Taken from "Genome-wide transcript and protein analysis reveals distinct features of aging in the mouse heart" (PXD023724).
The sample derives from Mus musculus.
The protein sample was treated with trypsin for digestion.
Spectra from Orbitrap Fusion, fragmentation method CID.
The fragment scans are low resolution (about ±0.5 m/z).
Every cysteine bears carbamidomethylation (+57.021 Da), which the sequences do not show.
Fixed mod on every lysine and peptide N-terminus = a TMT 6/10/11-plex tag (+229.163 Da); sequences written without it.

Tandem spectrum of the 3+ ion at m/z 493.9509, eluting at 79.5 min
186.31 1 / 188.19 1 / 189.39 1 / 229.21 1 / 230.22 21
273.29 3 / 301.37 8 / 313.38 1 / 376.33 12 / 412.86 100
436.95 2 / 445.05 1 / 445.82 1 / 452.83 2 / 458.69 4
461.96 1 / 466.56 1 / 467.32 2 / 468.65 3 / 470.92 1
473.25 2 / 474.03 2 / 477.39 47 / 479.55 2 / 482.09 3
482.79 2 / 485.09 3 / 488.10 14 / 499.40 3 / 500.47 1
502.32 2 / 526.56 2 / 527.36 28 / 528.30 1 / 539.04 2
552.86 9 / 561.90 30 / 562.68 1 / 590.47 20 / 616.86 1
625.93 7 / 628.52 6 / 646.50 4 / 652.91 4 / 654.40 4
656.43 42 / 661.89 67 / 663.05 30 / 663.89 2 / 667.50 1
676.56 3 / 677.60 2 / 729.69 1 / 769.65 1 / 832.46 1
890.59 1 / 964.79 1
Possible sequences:
1. APEEILAEK, carrying a sodium ion in place of a proton (+21.982 Da) at an undetermined site, probability 40%
Peak assignments: 273.29 is a1 | 301.37 is b1 | 376.33 is y1 | 412.86 is y5²⁺ | 477.39 is y6²⁺ or b7²⁺ | 488.10 is p-H2O³⁺ | 499.40 is a3 | 527.36 is y2 or b3 | 552.86 is b8²⁺ | 590.47 is y8²⁺ | 656.43 is b4